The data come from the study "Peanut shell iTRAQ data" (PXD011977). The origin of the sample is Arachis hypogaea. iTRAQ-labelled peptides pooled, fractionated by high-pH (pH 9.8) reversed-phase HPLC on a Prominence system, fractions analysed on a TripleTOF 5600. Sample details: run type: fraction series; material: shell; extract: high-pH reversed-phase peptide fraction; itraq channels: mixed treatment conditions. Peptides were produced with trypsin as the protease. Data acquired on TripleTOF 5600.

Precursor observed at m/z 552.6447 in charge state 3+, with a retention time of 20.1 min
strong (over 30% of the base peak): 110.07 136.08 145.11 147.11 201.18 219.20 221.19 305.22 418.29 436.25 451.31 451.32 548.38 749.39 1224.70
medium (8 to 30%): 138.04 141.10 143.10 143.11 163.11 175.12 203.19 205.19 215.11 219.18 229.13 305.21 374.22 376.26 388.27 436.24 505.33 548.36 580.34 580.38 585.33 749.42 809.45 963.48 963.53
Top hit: [iTRAQ8plex]-LSEDVDLEK[iTRAQ8plex] (strong)
PTMs: an iTRAQ 8-plex tag on the N-terminus and an iTRAQ 8-plex tag on K9; Monoisotopic mass: 1654.9239 Da; Mass error: -7.0 ppm; Share of listed intensity explained: 17%; Backbone bonds with an ion: 6 of 8; Observed mass: 1654.912 Da
Peak labels: 305.21 = intact tag | 418.29 = b1 | 451.32 = y1 | 505.33 = b2 | 580.34 = y2 | 749.39 = b4 | 963.48 = b6